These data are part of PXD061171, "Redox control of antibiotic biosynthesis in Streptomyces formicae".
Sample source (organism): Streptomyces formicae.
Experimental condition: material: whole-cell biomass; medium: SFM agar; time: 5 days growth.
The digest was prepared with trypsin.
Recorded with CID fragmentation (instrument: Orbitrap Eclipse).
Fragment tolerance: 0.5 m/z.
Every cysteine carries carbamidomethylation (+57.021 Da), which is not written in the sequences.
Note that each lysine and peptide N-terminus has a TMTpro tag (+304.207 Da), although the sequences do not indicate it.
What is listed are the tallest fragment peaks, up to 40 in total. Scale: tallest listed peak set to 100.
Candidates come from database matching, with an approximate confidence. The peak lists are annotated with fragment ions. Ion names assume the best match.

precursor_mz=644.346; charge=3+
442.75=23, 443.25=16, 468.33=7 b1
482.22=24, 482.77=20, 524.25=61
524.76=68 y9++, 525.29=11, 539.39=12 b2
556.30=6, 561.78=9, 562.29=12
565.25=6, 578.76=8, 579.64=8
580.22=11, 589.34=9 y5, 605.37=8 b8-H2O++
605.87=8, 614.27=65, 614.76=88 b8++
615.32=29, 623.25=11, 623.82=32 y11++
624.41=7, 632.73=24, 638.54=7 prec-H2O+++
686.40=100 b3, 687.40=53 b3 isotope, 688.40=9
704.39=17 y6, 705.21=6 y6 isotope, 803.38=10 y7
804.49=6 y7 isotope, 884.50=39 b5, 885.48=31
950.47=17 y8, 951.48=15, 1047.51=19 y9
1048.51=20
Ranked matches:
- YAFPTPFVDAETLR (confidence 0.99)
Modifications: only the fixed ones
Chemical formula: C85[13C]7H136N18[15N]2O25
Intensity explained: 53%
Bonds covered: 8 of 13
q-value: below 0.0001
Protein: Aminopeptidase N (KY5_1979c, A0A291Q691)
Precursor neutral mass: 1930.016 Da
Order taken from the database: P4-T5, A10-R14